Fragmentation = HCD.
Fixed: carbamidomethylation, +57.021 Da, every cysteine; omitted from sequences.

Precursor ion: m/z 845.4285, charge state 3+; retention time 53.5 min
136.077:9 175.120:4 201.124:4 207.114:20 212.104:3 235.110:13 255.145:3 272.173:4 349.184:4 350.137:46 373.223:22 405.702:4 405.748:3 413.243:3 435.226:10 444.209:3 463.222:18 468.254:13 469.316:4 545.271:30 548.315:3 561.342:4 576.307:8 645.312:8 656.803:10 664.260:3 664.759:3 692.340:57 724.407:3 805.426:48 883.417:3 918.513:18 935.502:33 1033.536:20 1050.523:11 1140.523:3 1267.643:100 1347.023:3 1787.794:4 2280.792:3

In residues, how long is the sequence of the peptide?
Its length is 20 residues.

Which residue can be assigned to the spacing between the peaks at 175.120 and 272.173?
Spacing 97.053 -> proline (P), residue mass 97.053.

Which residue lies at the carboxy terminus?
Residue: arginine (R).

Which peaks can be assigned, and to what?
136.08 = imm Y, 175.12 = y1, 207.11 = internal AY-CO, 235.11 = internal AY, 255.15 = y2-NH3, 272.17 = y2, 350.14 = internal AYD, 373.22 = y3, 463.22 = internal AYDI, 545.27 = y5, 692.34 = y6, 805.43 = y7, 918.51 = y8, 1033.54 = y9, 1267.64 = b9

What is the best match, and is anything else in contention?
1. RKFYCQDIRAYDILFGDTPR, probability 0.99

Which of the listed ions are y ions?
y1, y2, y3, y5, y6, y7, y8 and y9.

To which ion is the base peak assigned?
m/z 1267.643 = b9; the first 9 residues (RKFYCQDIR), charge 1+.